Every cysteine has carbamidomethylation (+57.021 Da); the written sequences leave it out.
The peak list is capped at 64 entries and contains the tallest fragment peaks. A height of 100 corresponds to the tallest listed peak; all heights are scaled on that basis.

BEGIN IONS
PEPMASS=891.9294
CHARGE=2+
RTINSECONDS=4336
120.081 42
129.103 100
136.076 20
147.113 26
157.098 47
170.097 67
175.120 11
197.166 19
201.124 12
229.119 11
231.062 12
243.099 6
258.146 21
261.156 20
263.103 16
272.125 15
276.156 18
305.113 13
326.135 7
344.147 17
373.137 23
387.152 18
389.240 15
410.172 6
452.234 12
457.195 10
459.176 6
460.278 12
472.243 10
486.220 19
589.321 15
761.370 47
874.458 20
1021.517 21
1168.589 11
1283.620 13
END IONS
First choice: GVDDLDFFIGDEAIEK
P(correct): 99%
Modifications: none; Molecular formula: C80H119N17O29; Monoisotopic mass: 1781.8360 Da; Cleavages seen: 13 of 15; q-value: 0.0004; Residues the ladder does not order: G1-V2, G10-D11
Peak annotations: [(129.103, "a2"), (761.370, "y7"), (157.098, "b2"), (120.081, "immonium F"), (147.113, "y1"), (373.137, "int(GDEA)"), (1021.517, "y9"), (258.146, "y2-H2O"), (874.458, "y8"), (276.156, "y2"), (387.152, "b4"), (344.147, "int(DDL)"), (263.103, "int(DF)"), (272.125, "b3"), (589.321, "y5"), (389.240, "y3"), (1283.620, "y11"), (460.278, "y4"), (231.062, "int(DD)"), (201.124, "int(DL-CO)"), (1168.589, "y10"), (229.119, "int(DL)"), (459.176, "int(DDLD)"), (410.172, "int(DFF)")]

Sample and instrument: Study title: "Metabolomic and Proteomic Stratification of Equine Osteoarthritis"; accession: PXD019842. The sample material stems from Equus caballus. The sample: material: synovial fluid; extract: ProteoMiner depleted. The peptides come from proteins digested with trypsin. Run on Q Exactive.